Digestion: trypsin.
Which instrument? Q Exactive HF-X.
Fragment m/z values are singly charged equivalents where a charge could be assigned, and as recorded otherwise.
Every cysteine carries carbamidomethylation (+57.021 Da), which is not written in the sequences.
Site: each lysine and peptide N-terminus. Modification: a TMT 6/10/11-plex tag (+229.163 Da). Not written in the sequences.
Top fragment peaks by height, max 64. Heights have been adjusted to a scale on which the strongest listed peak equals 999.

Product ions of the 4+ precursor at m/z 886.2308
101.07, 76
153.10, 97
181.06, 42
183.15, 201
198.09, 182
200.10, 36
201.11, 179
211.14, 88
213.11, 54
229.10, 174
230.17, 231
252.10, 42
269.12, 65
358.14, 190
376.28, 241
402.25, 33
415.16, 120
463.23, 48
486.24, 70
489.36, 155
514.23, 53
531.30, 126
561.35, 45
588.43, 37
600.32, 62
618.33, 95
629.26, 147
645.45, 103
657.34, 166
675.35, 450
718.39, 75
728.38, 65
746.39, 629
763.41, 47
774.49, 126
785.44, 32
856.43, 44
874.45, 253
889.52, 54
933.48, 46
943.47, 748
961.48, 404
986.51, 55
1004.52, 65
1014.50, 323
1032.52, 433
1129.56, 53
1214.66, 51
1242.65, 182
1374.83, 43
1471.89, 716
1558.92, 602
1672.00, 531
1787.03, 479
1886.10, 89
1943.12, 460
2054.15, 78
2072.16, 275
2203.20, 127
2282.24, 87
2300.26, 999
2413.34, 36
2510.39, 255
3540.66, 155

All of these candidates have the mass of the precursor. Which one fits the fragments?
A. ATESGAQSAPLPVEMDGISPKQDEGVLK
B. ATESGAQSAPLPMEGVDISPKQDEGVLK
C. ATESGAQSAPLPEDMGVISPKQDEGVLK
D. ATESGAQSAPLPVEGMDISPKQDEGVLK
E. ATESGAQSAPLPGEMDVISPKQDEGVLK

Best fit: B
Compare the matched b and y ions: 24 for A, 28 for B, 24 for C, 25 for D and 25 for E.

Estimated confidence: 99%
Fragment ions:
imm(Q) 101.07
PL-CO internal 183.15
AQ internal 200.10
PM-CO internal 201.11
PL internal 211.14
PM internal 229.10
tag ion 230.17
PME internal 358.14
y1 376.28
b2 402.25
PMEG internal 415.16
y2 489.36
PMEGV internal 514.23
b3 531.30
y3 588.43
b4-H2O 600.32
b4 618.33
PMEGVD internal 629.26
y4 645.45
b5-H2O 657.34
b5 675.35
a6 718.39
b6-H2O 728.38
b6 746.39
y5 774.49
b7-H2O 856.43
b7 874.45
y6 889.52
a8 933.48
b8-H2O 943.47
b8 961.48
a9 1004.52
b9-H2O 1014.50
b9 1032.52
b10 1129.56
a11 1214.66
b11 1242.65
y8 1374.83
y9 1471.89
y10 1558.92
y11 1672.00
y12 1787.03
y13 1886.10
y14 1943.12
y15-H2O 2054.15
y15 2072.16
y16 2203.20
y17-H2O 2282.24
y17 2300.26
y18 2413.34
y19 2510.39